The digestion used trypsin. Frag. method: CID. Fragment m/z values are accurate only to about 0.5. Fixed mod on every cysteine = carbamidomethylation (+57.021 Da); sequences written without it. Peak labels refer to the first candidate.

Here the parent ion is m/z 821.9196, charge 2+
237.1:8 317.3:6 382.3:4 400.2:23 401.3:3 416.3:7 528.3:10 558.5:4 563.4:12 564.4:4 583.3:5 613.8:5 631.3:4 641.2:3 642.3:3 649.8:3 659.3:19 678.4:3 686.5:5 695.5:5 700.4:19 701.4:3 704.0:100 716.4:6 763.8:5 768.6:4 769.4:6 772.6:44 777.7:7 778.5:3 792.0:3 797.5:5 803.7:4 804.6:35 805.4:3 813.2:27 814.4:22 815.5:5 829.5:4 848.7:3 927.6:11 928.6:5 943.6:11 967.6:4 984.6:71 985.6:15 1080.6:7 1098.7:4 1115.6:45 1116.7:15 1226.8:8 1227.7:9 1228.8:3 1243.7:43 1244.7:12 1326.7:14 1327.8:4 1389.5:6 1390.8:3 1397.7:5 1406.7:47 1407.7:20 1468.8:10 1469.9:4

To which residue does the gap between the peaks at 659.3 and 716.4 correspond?
Between the peaks lies a gap of 57.1, matching glycine (G), for which the residue mass is 57.0.

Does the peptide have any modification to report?
No, nothing to report.

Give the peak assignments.
y3 at 317.3; y4 at 416.3; y5 at 563.4; y6 at 700.4; y8 at 927.6; y9 at 984.6; y10 at 1115.6; y10++ at 558.5; y11 at 1243.7; y12 at 1406.7; y12++ at 704.0; y13++ at 772.6; b2 at 237.1; b3 at 400.2; b4 at 528.3; b5 at 659.3; b6 at 716.4; b7 at 829.5; b8 at 943.6; b9 at 1080.6; b10 at 1227.7; b11 at 1326.7; b12 at 1397.7; b13 at 1468.8; y7-NH3 at 797.5; y9-NH3 at 967.6; y10-NH3 at 1098.7; b3-H2O at 382.3; b5-H2O at 641.2; b5-NH3 at 642.3; a5 at 631.3; precursor-H2O++ at 813.2; b3 M+1 at 401.3; y5 M+1 at 564.4; y6 M+1 at 701.4; y8 M+1 at 928.6; y9 M+1 at 985.6; y10 M+1 at 1116.7; b10 M+1 at 1228.8; y11 M+1 at 1244.7; b11 M+1 at 1327.8; y12 M+1 at 1407.7; b13 M+1 at 1469.9

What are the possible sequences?
VHYQMGLNHFVAAR, 0.99